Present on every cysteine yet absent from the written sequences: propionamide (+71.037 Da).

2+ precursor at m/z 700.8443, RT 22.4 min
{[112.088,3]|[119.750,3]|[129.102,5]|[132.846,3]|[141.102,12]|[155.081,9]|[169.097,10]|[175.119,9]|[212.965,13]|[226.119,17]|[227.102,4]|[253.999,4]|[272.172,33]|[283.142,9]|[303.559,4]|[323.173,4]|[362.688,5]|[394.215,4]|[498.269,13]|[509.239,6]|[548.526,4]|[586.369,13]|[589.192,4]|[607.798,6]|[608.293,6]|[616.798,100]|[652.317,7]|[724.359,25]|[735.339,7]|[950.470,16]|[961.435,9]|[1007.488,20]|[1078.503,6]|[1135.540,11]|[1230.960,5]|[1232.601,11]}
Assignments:
112.088 imm(R-NH3)
141.102 a2
155.081 int(PG)
169.097 b2
175.119 y1
226.119 int(APG)
227.102 int(PE)
272.172 y2
283.142 int(PGAG)
323.173 b4
394.215 b5
498.269 y4
509.239 int(PGAGPE)
607.798 y12-H2O 2+
608.293 y12-NH3 2+
616.798 y12 2+
652.317 y13 2+
724.359 y6
950.470 y8
1007.488 y9
1078.503 y10
1135.540 y11
1232.601 y12
Hits:
- PAPGAGPEPEPEPR - 99%
Calculated mass: 1399.6732 Da
Matched intensity: 81%
Cleavages seen: 10 of 13
Species: Bos taurus
Order taken from the database: P7-E8, P9-E10, P11-E12

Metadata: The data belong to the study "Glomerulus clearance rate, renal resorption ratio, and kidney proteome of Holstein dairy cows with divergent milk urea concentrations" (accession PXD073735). Species: Bos taurus. enzyme=trypsin. Spectrometer: Q Exactive HF.